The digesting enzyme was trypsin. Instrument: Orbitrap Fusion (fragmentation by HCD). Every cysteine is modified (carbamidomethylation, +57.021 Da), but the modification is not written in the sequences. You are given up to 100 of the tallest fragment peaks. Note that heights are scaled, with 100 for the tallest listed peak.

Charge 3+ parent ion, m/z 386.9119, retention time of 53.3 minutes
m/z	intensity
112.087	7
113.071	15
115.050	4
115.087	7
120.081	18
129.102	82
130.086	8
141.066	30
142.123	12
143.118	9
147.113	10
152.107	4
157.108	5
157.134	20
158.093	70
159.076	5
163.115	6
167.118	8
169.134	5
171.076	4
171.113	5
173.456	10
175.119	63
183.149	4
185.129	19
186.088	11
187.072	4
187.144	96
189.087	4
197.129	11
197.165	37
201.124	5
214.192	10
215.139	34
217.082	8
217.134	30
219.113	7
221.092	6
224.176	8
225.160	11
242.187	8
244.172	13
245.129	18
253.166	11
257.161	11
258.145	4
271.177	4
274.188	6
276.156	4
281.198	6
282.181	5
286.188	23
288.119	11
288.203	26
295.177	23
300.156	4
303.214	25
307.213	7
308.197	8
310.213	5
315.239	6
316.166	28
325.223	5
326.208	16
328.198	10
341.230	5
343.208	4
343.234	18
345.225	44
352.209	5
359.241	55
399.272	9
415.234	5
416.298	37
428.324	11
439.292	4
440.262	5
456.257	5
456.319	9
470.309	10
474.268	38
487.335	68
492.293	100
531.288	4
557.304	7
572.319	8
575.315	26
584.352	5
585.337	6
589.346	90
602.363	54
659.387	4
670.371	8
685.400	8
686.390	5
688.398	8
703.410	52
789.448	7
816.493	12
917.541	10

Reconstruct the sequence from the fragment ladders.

A neutral mass of 1157.714 Da follows from the precursor at m/z 386.9119 with charge 3+.

y series, C-terminal residue first, counted from water plus a proton (19.018):
y1 147.113: +128.095 = K
y2 303.214: +156.101 = R
y3 416.298: +113.084 = L/I
y4 487.335: +71.037 = A
y5 602.363: +115.028 = D
y6 703.410: +101.047 = T
y7 816.493: +113.083 = L/I
y8 917.541: +101.048 = T
Remaining mass between the last y ion and MH+: 241.18 = a gap consistent with K + L/I

The b-ion series, read from the N-terminus, with a start of 1.007 (one proton):
b2 242.187: +241.180 = a gap consistent with K + L/I
b3 343.234: +101.047 = T
b4 456.319: +113.085 = L/I

Putting the steps together: (241.180 Da)TLTDALRK. This is not a full sequence. Leu and Ile weigh the same, so both are written L.

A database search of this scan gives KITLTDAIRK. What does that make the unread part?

241.180 = KI (calculated 241.179)
The peptide's calculated mass is 1157.713 Da.

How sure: confident, 99%
Ions assigned:
129.102 y1-H2O
487.335 y4
602.363 y5
703.410 y6
416.298 y3
303.214 y2
286.188 y2-NH3
343.234 b3
326.208 b3-NH3
244.172 y4++
816.493 y7
288.119 int. TDA
225.160 b2-NH3
428.324 a4
147.113 y1
917.541 y8
470.309 y4-NH3
214.192 a2
399.272 y3-NH3
456.319 b4
242.187 b2
130.086 y1-NH3
224.176 b2-H2O
685.400 y6-H2O
112.087 imm. R-NH3
315.239 a3
585.337 y5-NH3
163.115 b3-H2O++
456.257 int. DAIR
584.352 y5-H2O
341.230 int. AIR
352.209 y6++
325.223 b3-H2O
686.390 y6-NH3
439.292 b4-NH3
300.156 int. DAI